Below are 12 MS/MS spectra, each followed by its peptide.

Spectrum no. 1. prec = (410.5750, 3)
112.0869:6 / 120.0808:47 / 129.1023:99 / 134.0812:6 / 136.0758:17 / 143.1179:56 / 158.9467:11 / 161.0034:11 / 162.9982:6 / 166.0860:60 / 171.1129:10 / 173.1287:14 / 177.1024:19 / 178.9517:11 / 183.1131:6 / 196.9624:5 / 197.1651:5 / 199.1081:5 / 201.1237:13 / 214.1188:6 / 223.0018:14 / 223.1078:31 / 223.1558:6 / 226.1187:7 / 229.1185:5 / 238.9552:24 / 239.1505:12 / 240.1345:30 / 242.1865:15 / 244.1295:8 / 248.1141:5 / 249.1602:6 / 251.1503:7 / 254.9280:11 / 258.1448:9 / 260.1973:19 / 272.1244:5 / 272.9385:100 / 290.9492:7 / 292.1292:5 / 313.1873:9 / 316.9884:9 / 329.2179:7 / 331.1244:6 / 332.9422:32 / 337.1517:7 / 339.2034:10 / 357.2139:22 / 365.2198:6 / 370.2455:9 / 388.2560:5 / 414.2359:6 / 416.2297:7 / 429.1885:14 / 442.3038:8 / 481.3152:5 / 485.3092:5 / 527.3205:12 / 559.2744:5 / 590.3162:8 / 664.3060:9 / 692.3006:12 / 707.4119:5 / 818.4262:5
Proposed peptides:
1. GLIKDISDQKL | highly likely, 90%
Precursor mass error: +0.4 ppm | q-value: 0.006 | Taxon: Caenorhabditis elegans
Annotation: 143.1179 a2; 260.1973 y2; 242.1865 y2-18; 527.3205 b5; 171.1129 b2; 370.2455 y3-18; 590.3162 y5; 388.2560 y3; 818.4262 y7

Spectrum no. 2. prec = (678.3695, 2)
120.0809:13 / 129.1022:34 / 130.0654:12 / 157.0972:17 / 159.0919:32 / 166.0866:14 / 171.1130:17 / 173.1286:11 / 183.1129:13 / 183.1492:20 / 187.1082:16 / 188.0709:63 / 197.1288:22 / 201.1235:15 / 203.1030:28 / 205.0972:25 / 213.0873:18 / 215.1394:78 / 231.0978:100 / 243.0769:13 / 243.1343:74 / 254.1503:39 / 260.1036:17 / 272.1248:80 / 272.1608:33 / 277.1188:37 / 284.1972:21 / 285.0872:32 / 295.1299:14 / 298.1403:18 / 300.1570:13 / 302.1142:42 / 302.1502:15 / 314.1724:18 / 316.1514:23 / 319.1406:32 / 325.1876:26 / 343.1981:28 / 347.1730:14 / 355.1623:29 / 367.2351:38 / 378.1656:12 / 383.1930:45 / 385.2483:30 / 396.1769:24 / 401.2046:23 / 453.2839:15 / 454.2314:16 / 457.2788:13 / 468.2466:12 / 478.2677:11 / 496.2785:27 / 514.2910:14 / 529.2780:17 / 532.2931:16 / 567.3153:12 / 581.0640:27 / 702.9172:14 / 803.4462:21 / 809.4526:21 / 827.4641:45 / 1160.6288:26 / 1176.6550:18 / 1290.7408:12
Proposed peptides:
1. VGDVTIKNPINW | highly likely, 90%
Precursor mass error: -0.0 ppm | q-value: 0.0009 | Taxon: Caenorhabditis elegans
Annotation: 272.1248 b3; 827.4641 b8; 302.1142 y2-17; 129.1022 a2; 159.0919 immonium W; 319.1406 y2; 325.1876 NPI internal; 205.0972 y1; 316.1514 DVT internal; 809.4526 b8-18; 298.1403 DVT-18 internal; 529.2780 y4; 157.0972 b2; 454.2314 b5-18; 453.2839 IKNP internal; 457.2788 TIKN internal; 567.3153 b6-18

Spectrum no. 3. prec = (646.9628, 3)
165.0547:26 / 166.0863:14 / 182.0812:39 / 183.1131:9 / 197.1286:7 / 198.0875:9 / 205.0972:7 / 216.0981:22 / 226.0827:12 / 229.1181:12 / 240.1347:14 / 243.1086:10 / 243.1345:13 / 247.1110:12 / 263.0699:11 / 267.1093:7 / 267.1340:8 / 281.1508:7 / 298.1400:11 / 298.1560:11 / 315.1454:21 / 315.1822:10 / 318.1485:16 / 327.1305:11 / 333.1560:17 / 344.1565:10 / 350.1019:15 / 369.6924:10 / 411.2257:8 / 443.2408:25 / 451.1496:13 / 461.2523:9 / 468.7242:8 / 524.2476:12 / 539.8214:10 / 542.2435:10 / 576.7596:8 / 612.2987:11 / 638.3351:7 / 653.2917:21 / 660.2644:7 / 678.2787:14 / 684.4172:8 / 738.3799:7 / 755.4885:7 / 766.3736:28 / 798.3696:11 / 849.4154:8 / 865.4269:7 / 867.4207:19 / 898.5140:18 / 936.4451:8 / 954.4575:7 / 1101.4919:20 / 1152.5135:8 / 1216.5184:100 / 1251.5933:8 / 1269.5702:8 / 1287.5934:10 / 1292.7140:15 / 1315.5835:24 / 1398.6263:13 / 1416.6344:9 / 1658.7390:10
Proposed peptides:
1. KEHEEITSM[Oxidation]DVTNQVY | almost certain, 99%
Precursor mass error: -0.6 ppm | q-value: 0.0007 | Taxon: Caenorhabditis elegans
Annotation: 1216.5184 b10; 182.0812 y1; 766.3736 b6; 1315.5835 b11; 216.0981 TN internal; 653.2917 b5; 1101.4919 b9; 867.4207 b7; 318.1485 b5-18(2+); 350.1019 SM[Oxidation]D internal; 240.1347 b2-18; 243.1345 EI internal; 1398.6263 b12-18; 451.1496 TSM[Oxidation]D internal; 524.2476 b4; 263.0699 M[Oxidation]D internal; 344.1565 TNQ internal; 1658.7390 b14; 542.2435 b9-18(2+); 1287.5934 a11; 243.1086 NQ internal; 1416.6344 b12; 198.0875 TN-18 internal; 1269.5702 y11-17; 1152.5135 b10-64; 849.4154 b7-18; 1251.5933 b11-64; 468.7242 b8-18(2+); 936.4451 b8-18; 267.1093 EH internal; 281.1508 y2; 954.4575 b8; 738.3799 a6

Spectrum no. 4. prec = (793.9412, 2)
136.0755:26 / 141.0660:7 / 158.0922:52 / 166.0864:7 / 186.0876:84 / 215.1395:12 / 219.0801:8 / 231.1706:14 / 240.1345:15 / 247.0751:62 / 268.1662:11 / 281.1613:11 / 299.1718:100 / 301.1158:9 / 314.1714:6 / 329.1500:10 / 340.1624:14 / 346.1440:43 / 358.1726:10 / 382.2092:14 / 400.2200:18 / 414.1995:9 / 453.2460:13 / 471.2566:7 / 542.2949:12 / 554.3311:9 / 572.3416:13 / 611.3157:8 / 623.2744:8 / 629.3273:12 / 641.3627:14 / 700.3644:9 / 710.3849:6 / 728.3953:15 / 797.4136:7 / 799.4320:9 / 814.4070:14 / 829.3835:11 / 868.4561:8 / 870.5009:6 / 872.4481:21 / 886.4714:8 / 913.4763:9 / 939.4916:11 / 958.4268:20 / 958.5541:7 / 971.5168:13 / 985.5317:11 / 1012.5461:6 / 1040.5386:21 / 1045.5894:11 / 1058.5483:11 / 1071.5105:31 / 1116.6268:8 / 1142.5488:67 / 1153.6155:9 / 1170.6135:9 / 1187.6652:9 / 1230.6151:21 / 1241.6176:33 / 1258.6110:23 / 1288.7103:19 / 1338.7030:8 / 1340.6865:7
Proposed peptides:
1. NAITAASKLGNEVSVL | almost certain, 99%
Precursor mass error: +0.2 ppm | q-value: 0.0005 | Taxon: Caenorhabditis elegans
Annotation: 299.1718 b3; 186.0876 b2; 158.0922 a2; 1288.7103 y13; 400.2200 b4; 728.3953 b15(2+); 382.2092 b4-18; 231.1706 y2; 453.2460 b5-18; 629.3273 b7; 542.2949 b6; 281.1613 b3-18; 1045.5894 y10; 1187.6652 y12; 1170.6135 b12; 301.1158 GNE internal; 414.1995 LGNE internal; 611.3157 b7-18; 1338.7030 b14-18; 1116.6268 y11; 471.2566 b5; 958.5541 y9; 870.5009 b9

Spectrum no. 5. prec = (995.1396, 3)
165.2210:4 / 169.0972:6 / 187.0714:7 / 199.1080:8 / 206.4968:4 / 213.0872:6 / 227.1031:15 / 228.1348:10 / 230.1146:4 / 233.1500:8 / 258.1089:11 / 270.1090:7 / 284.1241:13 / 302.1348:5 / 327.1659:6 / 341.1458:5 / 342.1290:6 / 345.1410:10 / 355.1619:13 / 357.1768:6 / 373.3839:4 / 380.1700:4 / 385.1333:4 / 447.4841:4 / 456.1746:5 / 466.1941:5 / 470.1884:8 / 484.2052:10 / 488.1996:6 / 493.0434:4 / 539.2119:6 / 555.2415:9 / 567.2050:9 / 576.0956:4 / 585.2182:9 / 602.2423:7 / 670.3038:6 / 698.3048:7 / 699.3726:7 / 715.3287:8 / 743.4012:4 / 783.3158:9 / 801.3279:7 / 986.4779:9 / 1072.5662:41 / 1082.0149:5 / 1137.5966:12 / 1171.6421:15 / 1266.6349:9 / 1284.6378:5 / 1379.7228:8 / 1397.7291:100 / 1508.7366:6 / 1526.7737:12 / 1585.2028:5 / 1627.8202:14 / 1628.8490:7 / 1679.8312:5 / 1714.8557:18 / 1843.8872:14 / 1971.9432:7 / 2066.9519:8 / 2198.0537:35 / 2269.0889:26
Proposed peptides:
1. AGETENIAPEGAESTEPEVPREKTAEEL | highly likely, 90%
Precursor mass error: +0.9 ppm | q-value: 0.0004 | Taxon: Caenorhabditis elegans
Annotation: 1397.7291 y12; 1072.5662 y9; 2198.0537 y20; 2269.0889 y21; 1714.8557 y15; 227.1031 PE internal; 1171.6421 y10; 1627.8202 y14; 1843.8872 y16; 284.1241 PEG internal; 355.1619 APEG internal; 1526.7737 y13; 258.1089 b3; 484.2052 PEGAE internal; 345.1410 TEN internal; 228.1348 NI internal; 986.4779 y18(2+); 585.2182 b6-17; 470.1884 b5-18; 715.3287 b7; 199.1080 PE-28 internal; 1379.7228 y12-18; 698.3048 b7-17; 187.0714 GE internal; 1971.9432 y18; 602.2423 b6; 699.3726 y12(2+); 488.1996 b5; 169.0972 AP internal; 357.1768 ENI internal; 302.1348 TAE internal; 341.1458 b4-18; 230.1146 a3

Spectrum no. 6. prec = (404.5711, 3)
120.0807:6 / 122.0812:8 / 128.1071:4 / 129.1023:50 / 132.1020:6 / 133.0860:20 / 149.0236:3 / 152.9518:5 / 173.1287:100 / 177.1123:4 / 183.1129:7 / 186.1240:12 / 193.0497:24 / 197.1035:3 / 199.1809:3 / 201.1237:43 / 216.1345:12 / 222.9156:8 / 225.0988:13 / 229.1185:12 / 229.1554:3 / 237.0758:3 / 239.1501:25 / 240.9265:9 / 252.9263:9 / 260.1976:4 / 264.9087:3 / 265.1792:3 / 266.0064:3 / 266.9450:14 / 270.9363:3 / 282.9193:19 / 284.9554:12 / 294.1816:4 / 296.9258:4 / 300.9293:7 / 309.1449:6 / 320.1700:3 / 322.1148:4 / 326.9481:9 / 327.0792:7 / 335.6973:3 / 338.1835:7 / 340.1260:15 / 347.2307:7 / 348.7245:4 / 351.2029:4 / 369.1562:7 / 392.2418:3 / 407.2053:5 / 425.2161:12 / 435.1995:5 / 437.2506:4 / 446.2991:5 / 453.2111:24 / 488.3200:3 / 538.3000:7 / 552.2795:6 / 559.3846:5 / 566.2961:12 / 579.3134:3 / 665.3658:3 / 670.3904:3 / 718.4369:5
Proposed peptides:
1. SLLDSHIVSKL | almost certain, 99%
Precursor mass error: -0.5 ppm | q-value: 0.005 | Taxon: Caenorhabditis elegans
Annotation: 173.1287 a2; 201.1237 b2; 453.2111 LDSH internal; 340.1260 DSH internal; 183.1129 b2-18; 338.1835 SHI internal; 347.2307 y3; 132.1020 y1; 446.2991 y4; 559.3846 y5; 260.1976 y2; 322.1148 DSH-18 internal; 437.2506 SHIV internal; 348.7245 y6(2+); 320.1700 SHI-18 internal; 392.2418 y7(2+)

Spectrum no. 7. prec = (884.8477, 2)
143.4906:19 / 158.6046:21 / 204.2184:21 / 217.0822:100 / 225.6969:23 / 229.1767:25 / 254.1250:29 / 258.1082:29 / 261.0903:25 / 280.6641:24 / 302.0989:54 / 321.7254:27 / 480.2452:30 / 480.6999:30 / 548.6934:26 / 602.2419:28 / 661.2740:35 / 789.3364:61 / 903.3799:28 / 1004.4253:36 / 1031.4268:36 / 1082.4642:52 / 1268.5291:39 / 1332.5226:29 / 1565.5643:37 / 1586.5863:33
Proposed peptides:
1. NRQM[Oxidation]DQNGADGEAMES | highly likely, 90%
Precursor mass error: +1.1 ppm | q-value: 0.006 | Taxon: Caenorhabditis elegans
Annotation: 217.0822 y2-18; 789.3364 b6; 302.0989 DGE internal; 1082.4642 b10-64; 1268.5291 b12-64; 1031.4268 b9; 661.2740 b5; 480.6999 b8(2+); 1332.5226 b12; 254.1250 b2-17; 258.1082 GEA internal; 602.2419 b11(2+); 903.3799 b7; 261.0903 ME internal

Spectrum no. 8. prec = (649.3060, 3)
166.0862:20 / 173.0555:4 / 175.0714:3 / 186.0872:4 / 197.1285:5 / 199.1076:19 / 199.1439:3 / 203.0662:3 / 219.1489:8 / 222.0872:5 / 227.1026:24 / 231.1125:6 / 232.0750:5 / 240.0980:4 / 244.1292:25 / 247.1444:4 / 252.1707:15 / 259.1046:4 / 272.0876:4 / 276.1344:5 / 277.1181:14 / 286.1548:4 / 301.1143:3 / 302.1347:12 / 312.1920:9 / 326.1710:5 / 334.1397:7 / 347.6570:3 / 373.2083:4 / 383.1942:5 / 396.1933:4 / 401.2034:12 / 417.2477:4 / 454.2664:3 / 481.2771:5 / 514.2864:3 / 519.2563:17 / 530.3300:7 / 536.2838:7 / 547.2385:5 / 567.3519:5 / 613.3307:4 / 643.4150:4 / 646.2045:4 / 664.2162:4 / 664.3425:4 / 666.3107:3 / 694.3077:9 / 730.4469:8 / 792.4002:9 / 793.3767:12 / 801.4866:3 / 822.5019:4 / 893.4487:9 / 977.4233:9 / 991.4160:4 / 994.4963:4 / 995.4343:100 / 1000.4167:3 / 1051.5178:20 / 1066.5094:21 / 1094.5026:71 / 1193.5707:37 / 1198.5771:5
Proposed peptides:
1. TGHNHFVSDVVISSDGQF | highly likely, 90%
Precursor mass error: -0.2 ppm | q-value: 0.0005 | Taxon: Caenorhabditis elegans
Annotation: 995.4343 b9; 1094.5026 b10; 1193.5707 b11; 1066.5094 y10; 166.0862 y1; 277.1181 y2-17; 302.1347 VSD internal; 401.2034 VSDV internal; 793.3767 b7; 694.3077 b6; 977.4233 b9-18; 219.1489 FV-28 internal; 334.1397 y3-17; 276.1344 y2-18; 547.2385 b5; 186.0872 GQ internal; 173.0555 DG internal; 247.1444 FV internal; 301.1143 DGQ internal; 175.0714 SS internal; 199.1439 VV internal; 203.0662 SD internal; 347.6570 b6(2+); 666.3107 a6

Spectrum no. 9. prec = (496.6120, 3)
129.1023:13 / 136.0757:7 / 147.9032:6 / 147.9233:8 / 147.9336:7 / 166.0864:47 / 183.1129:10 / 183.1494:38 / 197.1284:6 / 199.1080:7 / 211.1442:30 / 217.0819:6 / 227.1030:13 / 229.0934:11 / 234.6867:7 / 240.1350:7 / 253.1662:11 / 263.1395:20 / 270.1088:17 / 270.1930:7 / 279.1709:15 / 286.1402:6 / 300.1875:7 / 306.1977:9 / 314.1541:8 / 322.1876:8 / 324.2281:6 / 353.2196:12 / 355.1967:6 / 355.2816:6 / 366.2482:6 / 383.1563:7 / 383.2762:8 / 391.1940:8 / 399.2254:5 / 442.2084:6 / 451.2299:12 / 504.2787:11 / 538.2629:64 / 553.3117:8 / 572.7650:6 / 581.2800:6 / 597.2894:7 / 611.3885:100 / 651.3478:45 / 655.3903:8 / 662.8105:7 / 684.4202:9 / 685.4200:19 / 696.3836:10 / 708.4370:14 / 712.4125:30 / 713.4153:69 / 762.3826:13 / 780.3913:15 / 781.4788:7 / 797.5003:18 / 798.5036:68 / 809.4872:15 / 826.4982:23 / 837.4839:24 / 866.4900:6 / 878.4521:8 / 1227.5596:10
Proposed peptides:
1. IRLIDPELSERF | almost certain, 99%
Precursor mass error: -0.1 ppm | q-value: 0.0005 | Taxon: Caenorhabditis elegans
Annotation: 611.3885 b5; 538.2629 y4; 166.0864 y1; 651.3478 y5; 837.4839 b7; 780.3913 y6; 809.4872 a7; 708.4370 b6; 762.3826 y6-18; 451.2299 y3; 253.1662 b2-17; 306.1977 b5(2+); 322.1876 y2; 383.2762 b3; 270.1930 b2; 355.2816 a3; 366.2482 b3-17

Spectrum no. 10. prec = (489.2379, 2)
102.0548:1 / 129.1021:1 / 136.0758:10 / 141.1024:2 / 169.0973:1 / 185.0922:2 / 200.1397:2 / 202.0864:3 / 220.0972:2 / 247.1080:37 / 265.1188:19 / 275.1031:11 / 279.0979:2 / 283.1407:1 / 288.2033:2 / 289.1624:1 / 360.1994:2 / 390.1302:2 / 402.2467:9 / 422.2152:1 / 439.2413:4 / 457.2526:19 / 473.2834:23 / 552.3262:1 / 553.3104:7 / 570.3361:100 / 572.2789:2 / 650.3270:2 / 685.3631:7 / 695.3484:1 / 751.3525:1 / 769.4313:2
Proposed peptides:
1. EYDPANRL | almost certain, 99%
Precursor mass error: -0.2 ppm | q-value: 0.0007 | Taxon: Caenorhabditis elegans
Annotation: 570.3361 y5; 473.2834 y4; 265.1188 a2; 275.1031 b2-18; 136.0758 immonium Y; 402.2467 y3; 553.3104 y5-17; 685.3631 y6; 439.2413 PANR internal; 390.1302 b3-18; 279.0979 YD internal; 288.2033 y2; 141.1024 PA-28 internal; 283.1407 PAN internal; 102.0548 a1; 169.0973 PA internal

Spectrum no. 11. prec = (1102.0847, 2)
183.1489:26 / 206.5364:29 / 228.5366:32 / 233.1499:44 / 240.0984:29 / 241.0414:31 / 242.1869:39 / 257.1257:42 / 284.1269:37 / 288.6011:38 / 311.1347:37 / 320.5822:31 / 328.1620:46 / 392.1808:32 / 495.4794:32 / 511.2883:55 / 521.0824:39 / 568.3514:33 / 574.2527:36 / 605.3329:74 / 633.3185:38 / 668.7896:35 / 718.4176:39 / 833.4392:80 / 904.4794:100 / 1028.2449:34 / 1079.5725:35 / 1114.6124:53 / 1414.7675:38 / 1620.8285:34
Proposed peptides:
1. LKAEYIDAPISGGVTGAQQATL | highly likely, 90%
Precursor mass error: +0.7 ppm | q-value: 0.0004 | Taxon: Caenorhabditis elegans
Annotation: 904.4794 b8; 833.4392 b7; 605.3329 b5; 511.2883 PISGGV internal; 1114.6124 b10; 328.1620 AQQ internal; 233.1499 y2; 257.1257 GAQ internal; 242.1869 b2; 718.4176 b6; 1414.7675 b14; 284.1269 DAP internal; 392.1808 YID internal

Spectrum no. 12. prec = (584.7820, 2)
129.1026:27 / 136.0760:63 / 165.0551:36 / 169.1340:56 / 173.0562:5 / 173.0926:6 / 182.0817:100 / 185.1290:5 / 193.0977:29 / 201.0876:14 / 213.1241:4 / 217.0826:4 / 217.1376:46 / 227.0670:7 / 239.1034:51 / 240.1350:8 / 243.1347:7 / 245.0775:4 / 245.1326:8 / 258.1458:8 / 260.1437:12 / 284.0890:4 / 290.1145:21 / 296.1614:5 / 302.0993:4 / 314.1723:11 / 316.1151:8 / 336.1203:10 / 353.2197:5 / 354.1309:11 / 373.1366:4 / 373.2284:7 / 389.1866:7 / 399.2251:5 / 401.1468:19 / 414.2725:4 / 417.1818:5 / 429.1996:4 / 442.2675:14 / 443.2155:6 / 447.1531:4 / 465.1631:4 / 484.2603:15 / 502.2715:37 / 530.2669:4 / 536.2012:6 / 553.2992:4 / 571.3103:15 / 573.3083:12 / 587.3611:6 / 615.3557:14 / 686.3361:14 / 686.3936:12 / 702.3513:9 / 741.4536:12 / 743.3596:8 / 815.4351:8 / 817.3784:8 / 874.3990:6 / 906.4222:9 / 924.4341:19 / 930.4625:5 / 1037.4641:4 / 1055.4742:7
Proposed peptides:
1. LMKELAEDGY | almost certain, 99%
Precursor mass error: +1.1 ppm | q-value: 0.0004 | Taxon: Caenorhabditis elegans
Annotation: 182.0817 y1; 136.0760 immonium Y; 239.1034 y2; 217.1376 a2; 502.2715 b4; 924.4341 y8; 484.2603 b4-18; 442.2675 KELA internal; 201.0876 AE internal; 615.3557 b5; 260.1437 MK internal; 686.3936 b6; 354.1309 y3; 314.1723 ELA internal; 336.1203 y3-18; 906.4222 y8-18; 240.1350 KE-18 internal; 258.1458 KE internal; 316.1151 AED internal; 245.1326 b2; 815.4351 b7; 1055.4742 y9; 389.1866 MKE internal; 373.2284 b3; 243.1347 EL internal; 227.0670 ED-18 internal; 536.2012 y5-18; 587.3611 a5; 443.2155 ELAE internal; 173.0926 AE-28 internal; 173.0562 DG internal; 185.1290 LA internal; 296.1614 ELA-18 internal; 930.4625 b8; 245.0775 ED internal; 373.1366 AEDG internal; 1037.4641 y9-18; 217.0826 ED-28 internal; 302.0993 EDG internal; 284.0890 EDG-18 internal; 465.1631 y4-18; 429.1996 LAED internal

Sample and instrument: Species sampled: Caenorhabditis elegans. Protein cleavage by chymotrypsin.